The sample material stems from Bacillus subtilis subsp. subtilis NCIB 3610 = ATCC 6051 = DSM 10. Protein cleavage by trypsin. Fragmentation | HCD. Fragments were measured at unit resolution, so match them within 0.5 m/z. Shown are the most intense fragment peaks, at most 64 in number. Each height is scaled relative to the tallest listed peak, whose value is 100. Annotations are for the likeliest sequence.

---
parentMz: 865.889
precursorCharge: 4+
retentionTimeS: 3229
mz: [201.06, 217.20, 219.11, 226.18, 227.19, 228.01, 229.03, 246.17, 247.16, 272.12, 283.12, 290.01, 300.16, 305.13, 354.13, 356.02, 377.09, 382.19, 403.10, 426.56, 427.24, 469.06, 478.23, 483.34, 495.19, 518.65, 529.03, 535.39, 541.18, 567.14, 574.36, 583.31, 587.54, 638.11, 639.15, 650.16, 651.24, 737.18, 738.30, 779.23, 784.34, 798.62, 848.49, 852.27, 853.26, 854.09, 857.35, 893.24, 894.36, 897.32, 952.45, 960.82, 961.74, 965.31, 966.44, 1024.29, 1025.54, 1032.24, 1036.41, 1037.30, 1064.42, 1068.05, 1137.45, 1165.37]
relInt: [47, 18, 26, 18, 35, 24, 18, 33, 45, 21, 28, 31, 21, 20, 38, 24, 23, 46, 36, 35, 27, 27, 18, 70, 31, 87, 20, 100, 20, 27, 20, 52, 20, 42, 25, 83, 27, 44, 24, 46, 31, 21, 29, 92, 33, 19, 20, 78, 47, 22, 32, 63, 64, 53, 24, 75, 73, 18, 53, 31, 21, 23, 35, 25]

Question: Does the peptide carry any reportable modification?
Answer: Yes, the peptide bears carbamidomethylation on C14 and carbamidomethylation on C23.

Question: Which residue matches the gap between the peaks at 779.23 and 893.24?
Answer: That is a gap of 114.01, so it matches asparagine (N) (residue mass 114.04).

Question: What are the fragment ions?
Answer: y2 +AR at 246.17 | y3 +M at 377.09 | y4 +T at 478.23 | y6 +DG at 650.16 | y7 +E at 779.23 | y8 +N at 893.24 | y9 +M at 1024.29 | y10 +I at 1137.45 | y18++ at 960.82 | b6 at 567.14 | b7 +A at 638.11 | b8 +V at 737.18 | b9 +D at 852.27 | b9++ at 426.56 | b10 +L at 965.31 | b10++ at 483.34 | b11 +A at 1036.41 | b11++ at 518.65 | b12 +E at 1165.37 | b12++ at 583.31 | b21++ at 961.74 | y6 iso1 at 651.24 | b8 iso1 at 738.30 | b9 iso1 at 853.26 | y8 iso1 at 894.36 | b10 iso1 at 966.44 | b11 iso1 at 1037.30

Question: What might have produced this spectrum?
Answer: AGHTEAAVDLAEAC[Carbamidomethyl]GSPGAGVIC[Carbamidomethyl]EIMNEDGTMAR
Estimated probability: 0.99